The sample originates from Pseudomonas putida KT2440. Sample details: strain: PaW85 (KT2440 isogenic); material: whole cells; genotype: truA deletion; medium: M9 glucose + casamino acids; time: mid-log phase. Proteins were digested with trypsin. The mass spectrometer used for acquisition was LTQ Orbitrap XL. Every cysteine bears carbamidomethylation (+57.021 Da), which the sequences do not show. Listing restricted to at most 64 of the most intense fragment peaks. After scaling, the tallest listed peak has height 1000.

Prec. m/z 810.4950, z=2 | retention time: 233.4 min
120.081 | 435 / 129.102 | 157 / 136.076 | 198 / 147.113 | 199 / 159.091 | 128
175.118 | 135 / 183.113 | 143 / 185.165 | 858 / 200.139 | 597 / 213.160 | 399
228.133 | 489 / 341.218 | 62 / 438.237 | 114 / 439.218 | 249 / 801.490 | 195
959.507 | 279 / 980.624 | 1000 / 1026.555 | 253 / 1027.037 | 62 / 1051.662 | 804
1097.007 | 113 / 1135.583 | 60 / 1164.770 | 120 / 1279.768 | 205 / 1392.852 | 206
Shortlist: {"QVLDLAGLPVNVLIR": "90%"}
Modified residues: none
Elemental formula: C74H130N20O20
Calculated monoisotopic mass: 1618.9770 Da
Share of listed intensity explained: 71%
Bond coverage: 5 of 14
Protein: C4-dicarboxylate transport transcriptional regulatory protein (dctD-III, Q88N15)
Protein positions: 157-171
Identified fragments: 175.118 (y1), 185.165 (int(VL-CO)), 200.139 (a2), 213.160 (int(VL)), 228.133 (b2), 341.218 (b3), 438.237 (b4-H2O), 439.218 (b4-NH3), 801.490 (prec-H2O(2+)), 980.624 (y9), 1051.662 (y10), 1279.768 (y12), 1392.852 (y13)